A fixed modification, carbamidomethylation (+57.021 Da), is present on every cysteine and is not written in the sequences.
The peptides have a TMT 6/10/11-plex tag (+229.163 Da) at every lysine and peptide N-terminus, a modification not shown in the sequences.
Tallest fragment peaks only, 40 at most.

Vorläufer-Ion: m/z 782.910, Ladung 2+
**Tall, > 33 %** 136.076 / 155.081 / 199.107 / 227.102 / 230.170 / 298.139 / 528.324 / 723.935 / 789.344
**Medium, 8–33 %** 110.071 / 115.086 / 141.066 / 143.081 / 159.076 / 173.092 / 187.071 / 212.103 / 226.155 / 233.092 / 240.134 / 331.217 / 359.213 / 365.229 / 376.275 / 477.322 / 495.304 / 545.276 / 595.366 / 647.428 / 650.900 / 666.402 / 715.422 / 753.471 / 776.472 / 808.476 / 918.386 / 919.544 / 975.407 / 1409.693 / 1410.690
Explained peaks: 376.28 -> y1 +K; 477.32 -> y2 +T; 647.43 -> y4 +GL; 776.47 -> y5 +Q(deam); 359.21 -> b1 +E; 545.28 -> b3 +GQ(deam); 789.34 -> b5 +ED; 918.39 -> b6 +Q(deam); 975.41 -> b7 +G; 331.22 -> a1; 230.17 -> tag ion
Suggested sequence: EGQ(deam)EDQ(deam)GLTK - highly likely
Modified residues: deamidation on Q3 and deamidation on Q6
Bond coverage: 7 of 9
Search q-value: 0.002
Neutral mass: 1563.805 Da

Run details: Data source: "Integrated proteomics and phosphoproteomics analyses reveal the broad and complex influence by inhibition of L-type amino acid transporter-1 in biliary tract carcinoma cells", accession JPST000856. The sample was taken from Homo sapiens. Experimental condition: strain: HuCCT1; material: biliary tract cancer cells; extract: whole proteome. Protease: trypsin. The instrument in this experiment was Q Exactive.